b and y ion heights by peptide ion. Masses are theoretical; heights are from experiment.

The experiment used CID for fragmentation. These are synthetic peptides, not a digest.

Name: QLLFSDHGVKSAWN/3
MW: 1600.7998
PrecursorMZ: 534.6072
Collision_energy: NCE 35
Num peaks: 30
242.150 4 b2+
303.156 1 y5++
319.140 3 y2+
355.234 3 b3+
381.201 1 y7++
390.177 1 y3+
421.214 2 b7++
449.725 20 b8++
449.730 20 y8++
477.209 4 y4+
499.259 5 b9++
502.302 3 b4+
507.244 17 y9++
550.760 100 y10++
563.306 1 b10++
589.334 1 b5+
605.304 6 y5+
624.294 48 y11++
642.341 1 b12++
680.836 58 y12++
704.361 5 b6+
704.373 5 y6+
735.380 8 b13++
761.394 11 y7+
841.420 1 b7+
898.442 1 b8+
898.453 1 y8+
997.510 1 b9+
1013.480 1 y9+
1125.605 1 b10+

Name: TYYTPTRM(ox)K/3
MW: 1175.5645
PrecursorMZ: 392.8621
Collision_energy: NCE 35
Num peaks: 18
147.113 1 y1+
265.118 11 b2+
276.152 1 y4++
294.148 1 y2+
324.679 4 y5++
375.202 4 y6++
428.182 1 b3+
442.219 1 b7++
450.249 1 y3+
456.734 100 y7++
515.737 1 b8++
529.229 1 b4+
538.266 12 y8++
551.297 1 y4+
626.282 1 b5+
648.350 2 y5+
749.397 1 y6+
883.431 1 b7+

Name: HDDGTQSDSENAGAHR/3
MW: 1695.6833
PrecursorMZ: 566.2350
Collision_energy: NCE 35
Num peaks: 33
175.119 16 y1+
213.074 7 b4++
220.622 9 y4++
253.093 15 b2+
256.140 7 y5++
312.178 4 y2+
313.162 18 y6++
327.628 11 b6++
383.215 8 y3+
421.199 25 y8++
425.142 12 b4+
440.236 100 y4+
511.274 40 y5+
522.229 52 y10++
526.189 23 b5+
586.258 6 y11++
593.716 15 b11++
625.316 34 y6+
629.234 41 b12++
654.248 24 b6+
657.745 23 b13++
665.293 9 y13++
722.806 60 y14++
741.280 22 b7+
754.359 15 y7+
761.793 24 b15++
780.319 5 y15++
841.391 17 y8+
856.307 36 b8+
943.339 24 b9+
956.418 2 y9+
1043.450 3 y10+
1072.381 17 b10+

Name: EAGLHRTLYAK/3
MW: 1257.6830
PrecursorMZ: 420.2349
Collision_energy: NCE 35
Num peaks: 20
147.113 4 y1+
201.087 7 b2+
218.150 1 y2+
247.652 1 y4++
258.108 1 b3+
298.176 1 y5++
332.680 5 b6++
371.193 3 b4+
376.227 33 y6++
381.213 6 y3+
383.204 1 b7++
439.746 2 b8++
444.756 80 y7++
494.297 4 y4+
501.298 15 y8++
508.251 11 b5+
521.277 2 b9++
529.809 100 y9++
556.796 39 b10++
595.345 7 y5+

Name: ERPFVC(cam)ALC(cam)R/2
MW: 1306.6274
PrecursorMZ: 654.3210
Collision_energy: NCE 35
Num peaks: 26
286.151 13 b2+
315.174 1 b5++
335.150 1 y2+
340.154 2 y5++
383.204 8 b3+
389.689 1 y6++
395.189 1 b6++
430.708 2 b7++
448.234 2 y3+
463.223 1 y7++
487.250 1 b8++
511.749 10 y8++
519.271 3 y4+
530.272 1 b4+
567.265 1 b9++
589.800 100 y9++
629.341 3 b5+
679.301 10 y5+
778.370 7 y6+
789.371 2 b6+
860.408 3 b7+
925.438 2 y7+
973.492 8 b8+
1022.491 71 y8+
1133.523 5 b9+
1178.592 1 y9+

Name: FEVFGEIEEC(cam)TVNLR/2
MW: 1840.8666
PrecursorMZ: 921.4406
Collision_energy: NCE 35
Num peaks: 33
277.118 8 b2+
288.203 7 y2+
376.187 13 b3+
402.246 40 y3+
446.221 1 y7++
501.314 20 y4+
523.255 7 b4+
567.285 1 y9++
580.277 4 b5+
602.362 23 y5+
631.806 1 y10++
660.317 5 y11++
709.319 25 b6+
733.851 21 y12++
762.393 48 y6+
783.385 37 y13++
822.403 36 b7+
847.906 3 y14++
891.435 56 y7+
951.446 23 b8+
1020.478 100 y8+
1080.488 26 b9+
1133.562 66 y9+
1240.519 13 b10+
1262.604 18 y10+
1319.626 47 y11+
1341.567 9 b11+
1440.635 20 b12+
1466.694 24 y12+
1554.678 11 b13+
1565.763 3 y13+
1667.762 11 b14+
1694.805 1 y14+

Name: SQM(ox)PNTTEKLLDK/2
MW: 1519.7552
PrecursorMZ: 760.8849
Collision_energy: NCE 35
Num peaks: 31
216.098 4 b2+
262.140 9 y2+
363.133 14 b3+
373.226 1 y6++
375.224 8 y3+
423.750 1 y7++
460.186 1 b4+
474.274 1 y8++
488.308 9 y4+
517.235 1 b9++
531.295 3 y9++
574.229 2 b5+
579.822 10 y10++
616.403 14 y5+
630.319 2 b11++
653.340 67 y11++
675.277 1 b6+
687.832 6 b12++
717.369 10 y12++
745.445 6 y6+
776.324 1 b7+
846.493 6 y7+
905.367 4 b8+
947.541 6 y8+
1033.462 2 b9+
1061.584 4 y9+
1146.546 8 b10+
1158.636 100 y10+
1259.630 13 b11+
1305.672 10 y11+
1374.657 12 b12+

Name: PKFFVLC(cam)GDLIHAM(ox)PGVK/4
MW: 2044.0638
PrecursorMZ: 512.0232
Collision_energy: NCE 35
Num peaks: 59
147.113 1 y1+
152.105 1 y3++
187.115 1 b3++
226.155 2 b2+
246.181 1 y2+
252.467 1 y7+++
274.149 4 y5++
290.162 1 y8+++
303.203 2 y3+
309.668 1 y6++
310.184 4 b5++
327.857 1 y9+++
366.726 5 b6++
373.223 1 b3+
378.197 4 y7++
385.206 1 y11+++
400.255 2 y4+
434.739 2 y8++
438.550 23 y12+++
446.741 3 b7++
475.252 1 b8++
476.588 37 b12+++
491.281 6 y9++
500.267 1 b13+++
520.292 1 b4+
532.765 2 b9++
547.291 1 y5+
548.795 3 y10++
549.279 3 b14+++
558.290 1 y15+++
577.305 36 y11++
589.307 1 b10++
600.637 3 b16+++
618.328 3 y6+
619.360 10 b5+
633.660 9 b17+++
645.849 1 b11++
650.011 3 y17+++
657.321 100 y12++
713.863 29 y13++
714.379 29 b12++
732.444 7 b6+
755.387 4 y7+
763.397 2 y14++
823.415 2 b14++
836.931 1 y15++
868.471 1 y8+
871.941 1 b15++
892.475 1 b7+
900.452 2 b16++
910.465 1 y16++
949.496 1 b8+
949.986 1 b17++
981.555 1 y9+
1064.523 1 b9+
1096.582 1 y10+
1153.603 1 y11+
1177.607 1 b10+
1290.692 1 b11+

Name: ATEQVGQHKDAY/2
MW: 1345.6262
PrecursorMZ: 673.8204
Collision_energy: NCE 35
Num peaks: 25
253.118 2 y2+
302.135 2 b3+
368.145 2 y3+
381.182 1 y6++
409.693 1 y7++
430.193 12 b4+
459.227 1 y8++
496.240 21 y4+
523.257 6 y9++
529.262 15 b5+
547.765 55 b10++
583.283 100 b11++
587.778 18 y10++
633.299 31 y5+
638.302 16 y11++
714.342 4 b7+
761.358 2 y6+
818.379 57 y7+
851.401 12 b8+
917.448 17 y8+
979.496 13 b9+
1045.506 3 y9+
1094.522 2 b10+
1165.560 1 b11+
1174.549 3 y10+

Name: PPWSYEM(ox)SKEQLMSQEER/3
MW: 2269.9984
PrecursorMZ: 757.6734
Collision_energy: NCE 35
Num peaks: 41
217.106 2 y3++
281.135 4 y4++
304.162 36 y2+
324.651 2 y5++
381.192 13 b3+
390.171 7 y6++
433.204 16 y3+
468.224 15 b4+
510.743 5 y8++
561.263 20 y4+
575.264 16 y9++
626.271 63 b10++
631.287 18 b5+
639.311 18 y10++
648.295 100 y5+
682.827 30 y11++
690.300 16 b11++
746.842 20 b12++
760.330 7 b6+
779.335 65 y6+
812.363 18 b13++
820.866 6 y13++
855.879 19 b14++
892.419 44 y7+
902.398 24 y14++
907.365 13 b7+
919.908 13 b15++
945.914 22 y15++
984.429 34 b16++
994.398 16 b8+
1020.478 31 y8+
1038.954 24 y16++
1048.951 16 b17++
1122.492 7 b9+
1149.521 18 y9+
1251.535 1 b10+
1277.615 1 y10+
1364.647 2 y11+
1492.678 1 b12+
1511.683 1 y12+
1838.809 1 b15+

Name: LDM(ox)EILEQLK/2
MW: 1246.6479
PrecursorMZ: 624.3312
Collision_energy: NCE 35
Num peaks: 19
229.118 5 b2+
260.197 13 y2+
372.237 5 y6++
376.154 16 b3+
388.255 29 y3+
505.196 39 b4+
510.276 100 y8++
517.298 100 y4+
567.789 26 y9++
618.280 8 b5+
630.382 78 y5+
731.364 50 b6+
743.466 54 y6+
860.407 23 b7+
872.509 53 y7+
988.466 17 b8+
1019.544 23 y8+
1101.550 35 b9+
1134.571 10 y9+